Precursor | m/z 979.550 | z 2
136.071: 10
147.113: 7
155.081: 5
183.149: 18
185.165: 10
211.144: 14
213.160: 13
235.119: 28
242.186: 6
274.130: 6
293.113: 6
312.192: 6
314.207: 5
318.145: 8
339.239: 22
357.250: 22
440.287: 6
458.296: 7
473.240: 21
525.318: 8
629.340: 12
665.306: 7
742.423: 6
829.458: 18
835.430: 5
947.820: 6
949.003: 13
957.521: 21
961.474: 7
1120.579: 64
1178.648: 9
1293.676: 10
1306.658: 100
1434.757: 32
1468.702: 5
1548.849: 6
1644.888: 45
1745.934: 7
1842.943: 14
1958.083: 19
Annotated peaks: {"y4": 473.24, "y5 +R": 629.34, "y6 +I": 742.42, "y7 +S": 829.46, "y8 +Q": 957.52, "y9 +Y": 1120.58, "y10 +W": 1306.66, "y11 +K": 1434.76, "y13 +PL": 1644.89, "y14 +T": 1745.93, "b2 +VL": 213.16, "b3 +T": 314.21, "a2": 185.17, "precursor": 1958.08, "int. PL-CO": 183.15, "int. PL": 211.14, "int. LK": 242.19, "int. LTP": 312.19, "int. PLK": 339.24, "int. TPLK": 440.29, "int. PLKW": 525.32}
Proposed peptide: VLTPLKWYQSIRPPYP (very high, 99%)
Modified residues: none; Calculated monoisotopic mass: 1957.0826 Da; Explained intensity: 72%; Source protein: Amelogenin, X isoform (AMELX, Q99217); Observed mass: 1957.085 Da; Order taken from the database: V1-L2, P4-L5, P13-P16

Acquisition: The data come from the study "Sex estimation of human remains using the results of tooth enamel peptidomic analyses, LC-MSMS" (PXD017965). This one is from Homo sapiens. Conditions of this sample: material: tooth enamel (archaeological remains). The analysis was done without digesting the sample with a protease. Data were collected on Q Exactive.